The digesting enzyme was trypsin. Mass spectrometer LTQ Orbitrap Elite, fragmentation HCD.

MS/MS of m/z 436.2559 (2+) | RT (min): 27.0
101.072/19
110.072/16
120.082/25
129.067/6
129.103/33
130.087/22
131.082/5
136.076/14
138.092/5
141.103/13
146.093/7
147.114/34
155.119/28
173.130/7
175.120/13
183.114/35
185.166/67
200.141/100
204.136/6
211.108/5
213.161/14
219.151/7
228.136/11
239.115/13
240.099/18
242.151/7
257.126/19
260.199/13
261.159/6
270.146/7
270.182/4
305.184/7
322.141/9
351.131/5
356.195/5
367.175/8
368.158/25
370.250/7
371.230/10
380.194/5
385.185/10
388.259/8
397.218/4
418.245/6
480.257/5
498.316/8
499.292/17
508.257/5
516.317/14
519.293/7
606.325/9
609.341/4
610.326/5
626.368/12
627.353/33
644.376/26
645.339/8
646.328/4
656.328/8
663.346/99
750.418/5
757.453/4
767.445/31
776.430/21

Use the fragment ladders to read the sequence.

The uncharged mass of the precursor at m/z 436.2559 (2+) is 870.497 Da.

Take water plus a proton (19.018) as the start and read the y series from the C-terminus:
y1 147.114: +128.096 = K
y2 260.199: +113.085 = L/I
y3 388.259: +128.060 = Q
y4 516.317: +128.058 = Q
y5 644.376: +128.059 = Q
The gap from the last y ion to the whole peptide (MH+) is 227.13, which corresponds to a gap consistent with A + R, or L/I + N, or Q + V

b ladder from the N-terminus, baseline proton = 1.007:
b2 228.136: +227.129 = a gap consistent with A + R, or L/I + N, or Q + V
b3 356.195: +128.059 = Q

Putting the steps together: {227.129}QQQLK. This is not a full sequence. Read L as L or I.

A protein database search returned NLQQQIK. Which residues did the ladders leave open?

Gap 227.129 -> NL (227.127)
Whole peptide: calculated 870.492 Da, measured 870.497.

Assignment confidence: high, 99%
Peaks accounted for: 101.072 imm(Q) | 129.103 y_1-H2O | 130.087 y_1-NH3 | 147.114 y_1 | 200.141 a_2 | 211.108 b_2-NH3 | 228.136 b_2 | 260.199 y_2 | 356.195 b_3 | 370.250 y_3-H2O | 371.230 y_3-NH3 | 385.185 int(QQQ) | 388.259 y_3 | 499.292 y_4-NH3 | 516.317 y_4 | 627.353 y_5-NH3 | 644.376 y_5